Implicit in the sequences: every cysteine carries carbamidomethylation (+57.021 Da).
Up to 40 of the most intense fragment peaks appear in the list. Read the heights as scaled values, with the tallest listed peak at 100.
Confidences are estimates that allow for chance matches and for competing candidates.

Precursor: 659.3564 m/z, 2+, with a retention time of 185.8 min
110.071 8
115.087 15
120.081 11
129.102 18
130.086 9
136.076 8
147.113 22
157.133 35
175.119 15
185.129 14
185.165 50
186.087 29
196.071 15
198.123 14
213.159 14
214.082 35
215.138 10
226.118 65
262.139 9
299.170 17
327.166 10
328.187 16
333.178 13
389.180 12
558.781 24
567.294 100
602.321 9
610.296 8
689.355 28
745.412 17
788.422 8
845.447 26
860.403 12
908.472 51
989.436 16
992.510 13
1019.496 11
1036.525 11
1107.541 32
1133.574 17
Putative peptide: ALPQYGELLADK
Confidence: near certain, 99%
PTMs: none
Elemental formula: C60H96N14O19
Calculated mass: 1316.6976 Da
Error: +0.5 ppm
Protein match: B-cell lymphoma/leukemia 11B (BCL11B, Q9C0K0)
Peak identities:
110.071 8 unassigned
115.087 15 unassigned
120.081 11 unassigned
129.102 18 y1-18
130.086 9 y1-17
136.076 8 immonium Y
147.113 22 y1
157.133 35 a2
175.119 15 unassigned
185.129 14 b2
185.165 50 unassigned
186.087 29 unassigned
196.071 15 unassigned
198.123 14 internal PQ-28
213.159 14 unassigned
214.082 35 unassigned
215.138 10 unassigned
226.118 65 internal PQ
262.139 9 y2
299.170 17 unassigned
327.166 10 unassigned
328.187 16 unassigned
333.178 13 y3
389.180 12 internal PQY
558.781 24 y10-17^2+
567.294 100 y10^2+
602.321 9 unassigned
610.296 8 unassigned
689.355 28 unassigned
745.412 17 y7
788.422 8 unassigned
845.447 26 unassigned
860.403 12 unassigned
908.472 51 y8
989.436 16 unassigned
992.510 13 unassigned
1019.496 11 y9-17
1036.525 11 y9
1107.541 32 unassigned
1133.574 17 y10
Probable co-eluting peptide: LVDFGVSAQLDR/2 at m/z 660.35, with y1 (175.119), b2 (213.159), b3 (328.187), y5 (602.321), y6 (689.355), y7 (788.422), y8 (845.447), y9 (992.510), y10 (1107.541)

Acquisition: Taxonomy: Homo sapiens. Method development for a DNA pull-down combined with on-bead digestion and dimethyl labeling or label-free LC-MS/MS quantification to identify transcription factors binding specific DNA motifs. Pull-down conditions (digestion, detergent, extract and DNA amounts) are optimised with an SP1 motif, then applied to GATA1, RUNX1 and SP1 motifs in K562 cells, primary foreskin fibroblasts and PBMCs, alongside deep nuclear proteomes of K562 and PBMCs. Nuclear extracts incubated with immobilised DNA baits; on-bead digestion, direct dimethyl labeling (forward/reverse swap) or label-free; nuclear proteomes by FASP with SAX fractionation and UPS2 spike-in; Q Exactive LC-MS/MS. Recorded for this sample: material: peripheral blood mononuclear cell nuclear extract; treatment: none (nuclear proteome); extract: nuclear extract, FASP digest; method: label-free, SAX fractionation; fraction: SAX pH 8. Acquired with HCD fragmentation.